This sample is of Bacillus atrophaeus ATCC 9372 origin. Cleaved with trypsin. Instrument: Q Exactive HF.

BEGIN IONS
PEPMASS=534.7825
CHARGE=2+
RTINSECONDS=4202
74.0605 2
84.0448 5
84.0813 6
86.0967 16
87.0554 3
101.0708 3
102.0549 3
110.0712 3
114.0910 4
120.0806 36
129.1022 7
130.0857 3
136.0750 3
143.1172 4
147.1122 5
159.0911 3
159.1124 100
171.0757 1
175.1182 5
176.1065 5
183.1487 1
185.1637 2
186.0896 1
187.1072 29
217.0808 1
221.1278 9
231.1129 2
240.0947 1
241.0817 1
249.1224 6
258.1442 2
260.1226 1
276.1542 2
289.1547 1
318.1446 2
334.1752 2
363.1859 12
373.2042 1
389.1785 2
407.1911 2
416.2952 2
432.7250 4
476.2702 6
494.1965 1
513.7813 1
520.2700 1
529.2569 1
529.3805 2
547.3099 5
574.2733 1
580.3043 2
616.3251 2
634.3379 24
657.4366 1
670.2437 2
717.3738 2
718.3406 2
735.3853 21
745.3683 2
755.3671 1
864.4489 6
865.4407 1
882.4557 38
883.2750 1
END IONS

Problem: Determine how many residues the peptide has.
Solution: It contains 10 residues.

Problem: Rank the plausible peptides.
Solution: SVFTSALSEK
Posterior probability: 0.99

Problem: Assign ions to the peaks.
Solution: 74.06 (immonium T), 84.04 (immonium E-H2O), 84.08 (immonium K-NH3), 86.10 (immonium L/I), 102.05 (immonium E), 120.08 (immonium F), 129.10 (y1-H2O+), 130.09 (y1-NH3+), 147.11 (y1+), 159.11 (a2+), 187.11 (b2+), 217.08 (internal-SE), 221.13 (internal-FT-CO), 231.11 (internal-FT-H2O), 249.12 (internal-FT), 258.14 (y2-H2O+), 260.12 (internal-TSA), 276.15 (y2+), 334.18 (b3+), 363.19 (y3+), 373.20 (internal-TSAL), 407.19 (internal-FTSA), 432.73 (y8-H2O++), 476.27 (y4+), 547.31 (y5+), 616.33 (y6-H2O+), 634.34 (y6+), 717.37 (y7-H2O+), 735.39 (y7+), 864.45 (y8-H2O+), 882.46 (y8+)

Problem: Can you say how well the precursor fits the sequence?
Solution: The calculated m/z is 534.7822, so the error is +0.5 ppm.